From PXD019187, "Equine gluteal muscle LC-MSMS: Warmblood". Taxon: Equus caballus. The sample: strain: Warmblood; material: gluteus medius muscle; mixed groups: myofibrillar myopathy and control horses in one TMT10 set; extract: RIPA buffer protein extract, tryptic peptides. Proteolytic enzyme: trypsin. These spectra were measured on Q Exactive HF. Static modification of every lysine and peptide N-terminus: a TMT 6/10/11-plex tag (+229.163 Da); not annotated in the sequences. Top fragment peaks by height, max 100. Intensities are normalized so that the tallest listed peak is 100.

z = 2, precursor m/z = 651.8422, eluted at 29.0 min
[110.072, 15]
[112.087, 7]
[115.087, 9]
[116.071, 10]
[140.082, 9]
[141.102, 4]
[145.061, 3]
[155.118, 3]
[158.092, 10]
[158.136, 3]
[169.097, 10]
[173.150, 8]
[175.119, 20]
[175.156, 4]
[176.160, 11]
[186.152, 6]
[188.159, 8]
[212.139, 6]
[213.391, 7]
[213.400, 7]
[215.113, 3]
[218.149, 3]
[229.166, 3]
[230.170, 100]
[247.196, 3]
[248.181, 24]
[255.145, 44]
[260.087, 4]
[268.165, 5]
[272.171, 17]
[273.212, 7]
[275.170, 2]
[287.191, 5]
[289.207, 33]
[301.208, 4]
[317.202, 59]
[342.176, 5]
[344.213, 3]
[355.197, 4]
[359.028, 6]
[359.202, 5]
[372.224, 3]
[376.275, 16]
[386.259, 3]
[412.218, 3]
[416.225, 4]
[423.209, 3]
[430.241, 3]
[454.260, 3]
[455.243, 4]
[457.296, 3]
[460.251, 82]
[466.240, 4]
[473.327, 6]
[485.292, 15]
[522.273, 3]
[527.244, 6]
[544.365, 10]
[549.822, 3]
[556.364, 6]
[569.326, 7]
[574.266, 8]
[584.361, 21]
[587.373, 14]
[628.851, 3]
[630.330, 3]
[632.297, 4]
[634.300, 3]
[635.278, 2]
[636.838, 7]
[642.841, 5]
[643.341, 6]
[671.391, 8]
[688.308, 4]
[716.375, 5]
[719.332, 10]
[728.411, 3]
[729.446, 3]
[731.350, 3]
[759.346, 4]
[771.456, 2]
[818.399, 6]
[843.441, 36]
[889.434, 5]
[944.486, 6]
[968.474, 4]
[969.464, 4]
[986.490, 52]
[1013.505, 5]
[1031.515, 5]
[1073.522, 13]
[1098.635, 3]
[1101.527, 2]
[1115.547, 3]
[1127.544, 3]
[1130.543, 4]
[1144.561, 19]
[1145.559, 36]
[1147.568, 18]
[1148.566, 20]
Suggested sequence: SPAVSGDTSPR
Estimated probability: 99%
PTMs: only the fixed ones
Formula: C51[13C]4H92N15[15N]O20
Monoisotopic mass: 1301.6778 Da
Bond coverage: 10 of 10
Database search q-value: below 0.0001
Peak identities:
Imm-R-NH3: 112.087
int PA-CO: 141.102
int SG: 145.061
y1-NH3: 158.092
int PA: 169.097
y1: 175.119
tag ion: 230.170
y2-NH3: 255.145
int SGD: 260.087
int PAV: 268.165
y2: 272.171
a1: 289.207
b1: 317.202
y3-NH3: 342.176
int PAVS: 355.197
y3: 359.202
a2: 386.259
int PAVSG: 412.218
a3: 457.296
y4: 460.251
b3: 485.292
int PAVSGD: 527.244
a4: 556.364
b4: 584.361
y6: 632.297
parent-H2O^2: 642.841
parent-H2O^2 isotope: 643.341
b5: 671.391
y7: 719.332
b6: 728.411
y8: 818.399
b7: 843.441
y9: 889.434
b8: 944.486
y10-H2O: 968.474
y10-NH3: 969.464
y10: 986.490
b9-H2O: 1013.505
b9: 1031.515